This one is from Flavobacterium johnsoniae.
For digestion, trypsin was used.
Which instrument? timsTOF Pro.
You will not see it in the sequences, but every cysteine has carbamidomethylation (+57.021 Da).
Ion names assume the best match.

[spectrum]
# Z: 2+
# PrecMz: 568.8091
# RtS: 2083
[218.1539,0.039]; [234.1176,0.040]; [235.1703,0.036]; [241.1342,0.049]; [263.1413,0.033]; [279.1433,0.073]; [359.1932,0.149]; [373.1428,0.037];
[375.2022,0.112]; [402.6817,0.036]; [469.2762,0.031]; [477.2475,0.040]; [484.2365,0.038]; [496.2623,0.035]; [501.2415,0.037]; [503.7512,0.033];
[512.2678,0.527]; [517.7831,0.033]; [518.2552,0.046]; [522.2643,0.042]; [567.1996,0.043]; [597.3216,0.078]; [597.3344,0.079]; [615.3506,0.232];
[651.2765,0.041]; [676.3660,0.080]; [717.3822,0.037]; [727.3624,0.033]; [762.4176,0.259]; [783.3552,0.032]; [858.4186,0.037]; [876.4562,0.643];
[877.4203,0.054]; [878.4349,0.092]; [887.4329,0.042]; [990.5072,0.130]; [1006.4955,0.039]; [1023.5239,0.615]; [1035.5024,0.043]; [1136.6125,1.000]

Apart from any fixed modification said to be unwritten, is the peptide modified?
None to report.

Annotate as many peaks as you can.
359.1932  y3 +PDK
615.3506  y5 +QK
762.4176  y6 +F
876.4562  y7 +N
1023.5239  y8 +F
512.2678  y8(2+)
375.2022  b3 +IFN
522.2643  b4 +F
990.5072  b8
469.2762  y4-H2O
597.3344  y5-H2O
1006.4955  y8-NH3
503.7512  y8-NH3(2+)
1136.6125  prec

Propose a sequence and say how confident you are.
  IFNFQKPDK (prob. 99%)

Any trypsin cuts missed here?
No site was missed.

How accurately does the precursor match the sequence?
Theoretical m/z = 568.8086, thus error = +0.9 ppm.

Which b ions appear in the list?
b3, b4 and b8.

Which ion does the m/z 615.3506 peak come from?
The peak at m/z 615.3506 belongs to y5, i.e. the last 5 residues (QKPDK), charge 1+.